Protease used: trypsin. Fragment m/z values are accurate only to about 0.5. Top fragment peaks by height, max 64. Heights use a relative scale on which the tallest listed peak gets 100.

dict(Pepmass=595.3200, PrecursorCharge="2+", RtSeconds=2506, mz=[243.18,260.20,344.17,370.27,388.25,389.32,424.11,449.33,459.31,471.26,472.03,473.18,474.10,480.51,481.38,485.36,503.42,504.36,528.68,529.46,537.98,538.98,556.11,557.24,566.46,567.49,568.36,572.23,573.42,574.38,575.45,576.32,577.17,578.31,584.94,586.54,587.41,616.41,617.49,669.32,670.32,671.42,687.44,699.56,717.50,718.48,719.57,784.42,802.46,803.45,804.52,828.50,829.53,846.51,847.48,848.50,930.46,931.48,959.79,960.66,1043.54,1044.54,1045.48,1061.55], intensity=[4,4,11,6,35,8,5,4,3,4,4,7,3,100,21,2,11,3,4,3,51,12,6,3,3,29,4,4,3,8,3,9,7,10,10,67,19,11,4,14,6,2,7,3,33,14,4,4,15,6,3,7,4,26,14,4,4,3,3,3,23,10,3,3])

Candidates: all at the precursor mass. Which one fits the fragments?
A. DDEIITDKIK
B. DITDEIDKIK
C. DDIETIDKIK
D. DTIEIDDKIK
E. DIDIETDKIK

The answer is C. Counting the matched b and y ions gives 13 for A, 11 for B, 17 for C, 10 for D and 13 for E.

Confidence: secure
Peak labels: 243.18 y2-NH3; 260.20 y2; 344.17 b3; 370.27 y3-H2O; 388.25 y3; 389.32 y3 isotope; 473.18 b4; 474.10 b4 isotope; 480.51 y8²⁺; 485.36 y4-H2O; 503.42 y4; 504.36 y4 isotope; 537.98 y9²⁺; 574.38 b5; 575.45 b5 isotope; 586.54 precursor-H2O²⁺; 616.41 y5; 617.49 y5 isotope; 669.32 b6-H2O; 670.32 b6-H2O isotope; 687.44 b6; 699.56 y6-H2O; 717.50 y6; 718.48 y6 isotope; 784.42 b7-H2O; 802.46 b7; 803.45 b7 isotope; 828.50 y7-H2O; 846.51 y7; 847.48 y7 isotope; 930.46 b8; 931.48 b8 isotope; 1043.54 b9; 1044.54 b9 isotope